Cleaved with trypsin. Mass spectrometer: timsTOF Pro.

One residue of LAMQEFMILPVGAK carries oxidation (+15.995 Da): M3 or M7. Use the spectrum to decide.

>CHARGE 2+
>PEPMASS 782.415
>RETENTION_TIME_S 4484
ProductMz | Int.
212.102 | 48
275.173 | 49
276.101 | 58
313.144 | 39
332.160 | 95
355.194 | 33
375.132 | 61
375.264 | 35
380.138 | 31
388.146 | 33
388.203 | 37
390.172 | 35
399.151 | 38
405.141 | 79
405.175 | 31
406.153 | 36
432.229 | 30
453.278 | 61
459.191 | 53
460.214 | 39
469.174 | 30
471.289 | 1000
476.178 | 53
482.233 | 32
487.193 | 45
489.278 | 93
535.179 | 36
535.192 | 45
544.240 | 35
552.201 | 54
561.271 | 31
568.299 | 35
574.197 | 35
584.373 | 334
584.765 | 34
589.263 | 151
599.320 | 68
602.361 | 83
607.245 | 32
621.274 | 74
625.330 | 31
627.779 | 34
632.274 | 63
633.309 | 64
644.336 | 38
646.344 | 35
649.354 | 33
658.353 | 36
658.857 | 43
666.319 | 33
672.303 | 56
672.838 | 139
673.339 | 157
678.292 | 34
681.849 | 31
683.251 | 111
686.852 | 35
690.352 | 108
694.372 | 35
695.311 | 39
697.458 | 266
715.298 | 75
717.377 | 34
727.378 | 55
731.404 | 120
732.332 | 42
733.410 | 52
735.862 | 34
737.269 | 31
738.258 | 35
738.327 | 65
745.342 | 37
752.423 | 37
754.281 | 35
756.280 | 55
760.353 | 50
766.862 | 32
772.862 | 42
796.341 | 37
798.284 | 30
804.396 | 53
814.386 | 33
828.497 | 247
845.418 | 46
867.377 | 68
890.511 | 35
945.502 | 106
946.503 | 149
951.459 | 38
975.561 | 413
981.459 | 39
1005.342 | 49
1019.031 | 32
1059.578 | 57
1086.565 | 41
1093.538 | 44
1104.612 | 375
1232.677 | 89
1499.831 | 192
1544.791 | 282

The site is M3, that is, LAM(ox)QEFMILPVGAK. Putting the modification on M3 matches y8 at 828.497, y9 at 975.561 and y10 at 1104.612; putting it on M7 does not.

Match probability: 0.99
Fragment annotation: y3 (275.173) | y5 (471.289) | y6 (584.373) | y7 (697.458) | y8 (828.497) | y9 (975.561) | y10 (1104.612) | y11 (1232.677) | y12++ (690.352) | b3 (332.160) | b4 (460.214) | b5 (589.263) | b7 (867.377) | b9 (1093.538) | y12-CH4SO++ (658.353) | y12-NH3++ (681.849) | a4 (432.229) | a5 (561.271) | internal M(ox)Q (276.101) | internal M(ox)QE (405.141) | internal QEF (405.175) | internal AM(ox)QE (476.178) | y12-CH4SO++ iso1 (658.857)
Probably mixed in: QNFNLDVELSVAGR [z=2] - b3 (390.172) | y5 (489.278) | y6 (602.361) | y7 (731.404) | b6 (732.332)